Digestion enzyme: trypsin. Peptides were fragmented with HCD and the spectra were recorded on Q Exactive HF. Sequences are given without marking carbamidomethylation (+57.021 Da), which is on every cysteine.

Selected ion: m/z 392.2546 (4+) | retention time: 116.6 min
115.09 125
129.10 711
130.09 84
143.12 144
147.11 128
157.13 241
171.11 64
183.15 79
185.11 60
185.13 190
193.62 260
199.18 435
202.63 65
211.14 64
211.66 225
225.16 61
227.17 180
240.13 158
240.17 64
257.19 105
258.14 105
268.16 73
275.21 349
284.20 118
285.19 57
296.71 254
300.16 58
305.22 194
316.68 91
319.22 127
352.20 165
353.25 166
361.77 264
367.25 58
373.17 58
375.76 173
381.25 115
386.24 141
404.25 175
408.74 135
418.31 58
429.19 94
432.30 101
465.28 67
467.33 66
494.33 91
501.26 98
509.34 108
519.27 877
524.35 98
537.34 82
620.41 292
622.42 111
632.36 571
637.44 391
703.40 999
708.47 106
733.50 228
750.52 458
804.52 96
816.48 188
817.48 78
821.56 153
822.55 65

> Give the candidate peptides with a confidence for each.
KKPLGLLIALDEKK
Posterior probability: 99%

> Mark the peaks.
b2^2+ 129.10
y1-NH3 130.09
internal-LG-CO 143.12
y1 147.11
internal-IA-CO 157.13
internal-LG 171.11
internal-PL-CO 183.15
internal-IA 185.13
y3-H2O^2+ 193.62
internal-LL-CO 199.18
y3^2+ 202.63
internal-PL 211.14
internal-LL 227.17
internal-EK-H2O 240.13
b2-NH3 240.17
b2 257.19
internal-EK 258.14
internal-PLG 268.16
y2 275.21
internal-LGL 284.20
internal-ALD 300.16
y5^2+ 316.68
b6^2+ 319.22
y6^2+ 352.20
b7-NH3^2+ 367.25
internal-DEK 373.17
b7^2+ 375.76
internal-PLGL 381.25
y3-H2O 386.24
y3 404.25
y7^2+ 408.74
internal-ALDE 429.19
b8^2+ 432.30
y8^2+ 465.28
b4 467.33
internal-PLGLL 494.33
y4-H2O 501.26
y4 519.27
b5 524.35
b6-NH3 620.41
y5 632.36
b6 637.44
y6 703.40
b7-NH3 733.50
b7 750.52
y7 816.48

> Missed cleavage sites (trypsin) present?
Yes; the enzyme missed 2, after K1 and K13.

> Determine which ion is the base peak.
m/z 703.40 is assigned as y6, that is, the last 6 residues (ALDEKK), charge 1+.

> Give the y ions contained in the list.
y1, y2, y3, y4, y5, y6, y7 and y8.